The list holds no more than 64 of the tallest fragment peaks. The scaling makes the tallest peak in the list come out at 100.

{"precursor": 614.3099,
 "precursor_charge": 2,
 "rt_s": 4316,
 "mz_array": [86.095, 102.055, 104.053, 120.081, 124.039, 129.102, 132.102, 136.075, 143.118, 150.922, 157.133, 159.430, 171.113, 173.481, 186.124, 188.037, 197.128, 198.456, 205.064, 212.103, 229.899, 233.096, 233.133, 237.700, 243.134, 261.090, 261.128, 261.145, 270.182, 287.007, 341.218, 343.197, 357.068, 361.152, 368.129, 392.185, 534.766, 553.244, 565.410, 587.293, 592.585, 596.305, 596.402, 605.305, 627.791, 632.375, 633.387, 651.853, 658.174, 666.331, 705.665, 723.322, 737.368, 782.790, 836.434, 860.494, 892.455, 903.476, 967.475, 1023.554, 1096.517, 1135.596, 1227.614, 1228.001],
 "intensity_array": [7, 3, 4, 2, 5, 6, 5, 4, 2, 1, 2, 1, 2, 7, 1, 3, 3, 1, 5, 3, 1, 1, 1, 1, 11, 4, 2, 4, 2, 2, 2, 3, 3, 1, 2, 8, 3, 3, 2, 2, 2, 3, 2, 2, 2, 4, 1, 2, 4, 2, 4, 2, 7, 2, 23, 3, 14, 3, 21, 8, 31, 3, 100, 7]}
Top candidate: GM(+15.99)YGKIAVMEL - high
Theoretical neutral mass: 1226.6039 Da; Matched intensity: 68%; Bonds covered: 8 of 10; Source protein: DNA damage-binding protein 1 (DDB1, Q16531); Residues: 56-66; Organism: Homo sapiens; Residues whose order the peaks leave open: G1-M2, G4-K5
Marked peaks: 86.10 (Imm-L/I); 102.06 (Imm-E); 104.05 (Imm-M); 132.10 (y1); 136.08 (Imm-Y); 205.06 (b2); 243.13 (y2-H2O); 261.15 (y2); 361.15 (b4-CH4SO); 368.13 (b3); 392.19 (y3); 553.24 (b5); 605.31 (p-H2O 2+); 666.33 (b6); 737.37 (b7); 836.43 (b8); 860.49 (y8); 903.48 (b9-CH4SO); 967.48 (b9); 1023.55 (y9); 1096.52 (b10); 1227.61 (p)

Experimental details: Sample species: Homo sapiens. Conditions of this sample: run type: fraction series; strain: SK-N-MC expressing HLA-A*02:01; material: cells; health: Ewing sarcoma; treatment: untreated; extract: HLA class I peptides (bb7.2 immunoprecipitation); fraction: 10. No protease digestion was performed before the peptides were measured. Measured on Orbitrap Fusion.